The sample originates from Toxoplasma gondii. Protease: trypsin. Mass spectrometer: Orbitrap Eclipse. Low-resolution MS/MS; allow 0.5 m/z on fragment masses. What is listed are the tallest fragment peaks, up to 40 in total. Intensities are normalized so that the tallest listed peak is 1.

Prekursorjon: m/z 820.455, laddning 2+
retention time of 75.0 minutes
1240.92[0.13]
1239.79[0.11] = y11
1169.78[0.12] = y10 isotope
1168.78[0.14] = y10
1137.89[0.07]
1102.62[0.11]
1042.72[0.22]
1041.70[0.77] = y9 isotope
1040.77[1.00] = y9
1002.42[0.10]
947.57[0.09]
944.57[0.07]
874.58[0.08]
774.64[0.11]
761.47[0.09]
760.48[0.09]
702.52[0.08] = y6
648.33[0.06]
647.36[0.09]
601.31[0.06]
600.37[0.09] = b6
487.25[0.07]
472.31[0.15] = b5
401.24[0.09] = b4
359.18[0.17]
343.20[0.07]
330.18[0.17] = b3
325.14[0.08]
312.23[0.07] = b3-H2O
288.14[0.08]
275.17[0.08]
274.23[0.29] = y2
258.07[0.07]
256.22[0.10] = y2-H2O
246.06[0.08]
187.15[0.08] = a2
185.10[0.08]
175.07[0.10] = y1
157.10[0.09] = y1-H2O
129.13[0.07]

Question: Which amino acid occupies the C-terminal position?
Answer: Residue: arginine (R).

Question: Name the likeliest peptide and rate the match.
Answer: ITDAAQPQLSLLDVR 0.99

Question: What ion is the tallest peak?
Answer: The peak at m/z 1040.77 is y9: the last 9 residues (PQLSLLDVR), charge 1+.